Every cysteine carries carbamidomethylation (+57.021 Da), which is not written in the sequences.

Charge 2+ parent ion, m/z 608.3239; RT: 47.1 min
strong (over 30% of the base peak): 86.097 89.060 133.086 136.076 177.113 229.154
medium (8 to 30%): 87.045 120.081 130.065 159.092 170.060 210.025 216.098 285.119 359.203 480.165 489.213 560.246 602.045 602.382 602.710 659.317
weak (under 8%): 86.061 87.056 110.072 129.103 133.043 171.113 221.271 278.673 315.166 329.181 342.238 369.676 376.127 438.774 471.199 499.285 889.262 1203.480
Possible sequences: {"SGCALAVSQLPL": 0.99}
PTMs: only the fixed ones; Elemental formula: C52H90N14O17S; Precursor mass error: +0.3 ppm; Intensity explained: 33%; Backbone bonds with an ion: 6 of 11; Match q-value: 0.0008; Neutral mass: 1214.633 Da; Stretches of unproven order: S1-A4, S8-Q9, P11-L12
Annotated peaks:
86.097,imm. L/I
133.043,imm. C(cam)
229.154,y2+
315.166,int. VSQ
329.181,int. SQL
342.238,y3+
376.127,b4+
471.199,b5-H2O+
489.213,b5+
560.246,b6+
659.317,b7+

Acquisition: Affinity-purification mass spectrometry was used to map physical interactions between 26 SARS-CoV-2 proteins, used as baits, and human host proteins in cultured human cells, to find druggable host factors. Proteins were cut into peptides with trypsin. Tandem mass spectra were obtained on Q Exactive Plus.